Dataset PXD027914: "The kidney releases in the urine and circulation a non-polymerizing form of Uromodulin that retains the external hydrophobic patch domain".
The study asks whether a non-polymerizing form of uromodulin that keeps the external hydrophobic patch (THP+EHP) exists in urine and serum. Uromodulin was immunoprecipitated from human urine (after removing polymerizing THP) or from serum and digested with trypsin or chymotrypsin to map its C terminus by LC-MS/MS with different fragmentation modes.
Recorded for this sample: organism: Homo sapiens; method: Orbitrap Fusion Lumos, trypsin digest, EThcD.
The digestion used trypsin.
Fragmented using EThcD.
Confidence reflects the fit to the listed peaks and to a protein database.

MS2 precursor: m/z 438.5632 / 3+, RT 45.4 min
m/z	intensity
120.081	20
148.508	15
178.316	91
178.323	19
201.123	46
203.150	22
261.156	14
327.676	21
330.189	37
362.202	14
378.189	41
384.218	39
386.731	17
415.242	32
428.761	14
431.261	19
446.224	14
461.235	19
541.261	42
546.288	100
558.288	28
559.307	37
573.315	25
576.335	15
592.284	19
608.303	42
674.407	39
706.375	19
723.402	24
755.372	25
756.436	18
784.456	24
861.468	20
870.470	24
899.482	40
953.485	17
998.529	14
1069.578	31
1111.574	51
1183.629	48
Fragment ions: y4 461.235 | y5 608.303 | y6 755.372 | y6^2 378.189 | z5 592.284 | z8 953.485 | b4 446.224 | b5 559.307 | b6 706.375 | c2 261.156 | c3 362.202 | c5 576.335 | c6 723.402 | c7 870.470 | c8 998.529 | Imm-F 120.081
Top candidate: KDTTIFFQADK, 98%
Mods: none | Molecular formula: C60H92N14O19 | Error: +1.1 ppm | Explained intensity: 30% | Cleavages seen: 7 of 10 | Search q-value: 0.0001 | Precursor neutral mass: 1312.668 Da | Order not shown by the fragments: K1-D2, A9-K11